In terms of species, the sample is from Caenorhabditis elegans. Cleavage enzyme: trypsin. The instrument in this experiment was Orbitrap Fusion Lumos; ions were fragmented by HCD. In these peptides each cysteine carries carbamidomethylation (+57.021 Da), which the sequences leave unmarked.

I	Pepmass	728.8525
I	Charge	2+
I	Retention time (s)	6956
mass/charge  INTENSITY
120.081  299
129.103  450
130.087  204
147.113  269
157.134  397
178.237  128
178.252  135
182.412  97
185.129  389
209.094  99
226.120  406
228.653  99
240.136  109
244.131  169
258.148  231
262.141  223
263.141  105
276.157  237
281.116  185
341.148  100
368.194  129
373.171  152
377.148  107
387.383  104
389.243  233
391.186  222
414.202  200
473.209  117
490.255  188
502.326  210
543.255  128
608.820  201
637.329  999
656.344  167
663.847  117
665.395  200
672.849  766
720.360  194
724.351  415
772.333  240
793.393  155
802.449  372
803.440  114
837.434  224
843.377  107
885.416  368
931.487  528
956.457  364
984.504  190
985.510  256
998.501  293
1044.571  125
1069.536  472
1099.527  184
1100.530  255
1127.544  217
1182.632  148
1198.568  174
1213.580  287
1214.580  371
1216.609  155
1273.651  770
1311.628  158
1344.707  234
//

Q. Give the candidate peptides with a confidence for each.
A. DKNDFISFVEDK - confident, 99%

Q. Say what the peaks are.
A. F immonium at 120.081; y1-H2O at 129.103; y1-NH3 at 130.087; y1 at 147.113; b2-H2O at 226.120; b2 at 244.131; y2 at 262.141; b3-NH3 at 341.148; y3-H2O at 373.171; int. NDF at 377.148; y3 at 391.186; b4 at 473.209; y4 at 490.255; y5 at 637.329; y6 at 724.351; y7 at 837.434; y8 at 984.504; y9 at 1099.527; y10 at 1213.580; y10 isotope at 1214.580
Likely co-fragmented peptide: LAGGDIEHYLLEK/2 at m/z 729.39, with b2 at 185.129; y2 at 276.157; y3 at 389.243; b5 at 414.202; y4 at 502.326; y5 at 665.395; b8 at 793.393; y6 at 802.449; y7 at 931.487; b9 at 956.457; y8 at 1044.571; b10 at 1069.536; y11 at 1273.651